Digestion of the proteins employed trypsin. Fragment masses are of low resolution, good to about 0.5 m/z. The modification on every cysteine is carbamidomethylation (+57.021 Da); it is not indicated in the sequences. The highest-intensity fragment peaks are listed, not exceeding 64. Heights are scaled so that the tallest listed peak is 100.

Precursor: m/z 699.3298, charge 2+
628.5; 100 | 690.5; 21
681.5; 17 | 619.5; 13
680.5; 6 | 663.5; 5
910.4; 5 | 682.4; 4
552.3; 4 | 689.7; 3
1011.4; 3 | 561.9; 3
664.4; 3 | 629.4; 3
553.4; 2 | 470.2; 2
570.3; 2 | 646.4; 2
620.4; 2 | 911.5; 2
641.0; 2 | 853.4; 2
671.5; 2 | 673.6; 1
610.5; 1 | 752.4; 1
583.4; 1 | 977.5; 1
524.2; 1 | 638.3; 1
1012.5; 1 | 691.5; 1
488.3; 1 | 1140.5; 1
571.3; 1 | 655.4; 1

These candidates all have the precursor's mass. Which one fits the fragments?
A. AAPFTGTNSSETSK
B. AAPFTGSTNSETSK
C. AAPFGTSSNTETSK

Chosen: A (AAPFTGTNSSETSK). b and y ions matched in the spectrum: 9 for A, 6 for B and 4 for C.

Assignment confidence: secure, 99%
Peak annotations:
| m/z | ion |
|---|---|
| 619.5 | y12-H2O²⁺ |
| 628.5 | y12²⁺ |
| 690.5 | prec-H2O²⁺ |
| 910.4 | y9 |
| 911.5 | y9+i |
| 1011.4 | y10 |
| 1012.5 | y10+i |